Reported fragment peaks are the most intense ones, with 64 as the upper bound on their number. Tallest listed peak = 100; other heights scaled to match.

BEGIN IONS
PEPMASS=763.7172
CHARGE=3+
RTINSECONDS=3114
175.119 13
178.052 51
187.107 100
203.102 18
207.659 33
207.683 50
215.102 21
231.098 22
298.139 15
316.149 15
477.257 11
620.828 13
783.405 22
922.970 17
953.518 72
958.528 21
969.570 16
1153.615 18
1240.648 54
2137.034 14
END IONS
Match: DVTETGFDAISSIGLTEHIGAR
ID confidence: 90%
Mods: none; Molecular formula: C98H157N27O36; Precursor mass error: +0.6 ppm; Bonds covered: 8 of 21; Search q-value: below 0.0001; Protein match: Cyclopropane-fatty-acyl-phospholipid synthase (RAM_23005, A0A9R0NYM8); Protein positions: 262-283; Taxon: Amycolatopsis mediterranei; Measured neutral mass: 2288.130 Da; Order taken from the database: D1-V2, T5-I10, S12-I13, G14-L15, T16-A21
Ions assigned: y1 (175.119), a2 (187.107), int TE-28 (203.102), b2 (215.102), int TE (231.098), b3-18 (298.139), b3 (316.149), y9^2 (477.257), y12^2 (620.828), y7 (783.405), y18^2 (922.970), y9 (953.518), y11 (1153.615), y12 (1240.648)

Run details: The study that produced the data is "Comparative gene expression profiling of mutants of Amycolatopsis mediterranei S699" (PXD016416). Species of origin: Amycolatopsis mediterranei S699. Experimental condition: material: cells. Proteolysis was carried out with trypsin. Data were collected on Q Exactive.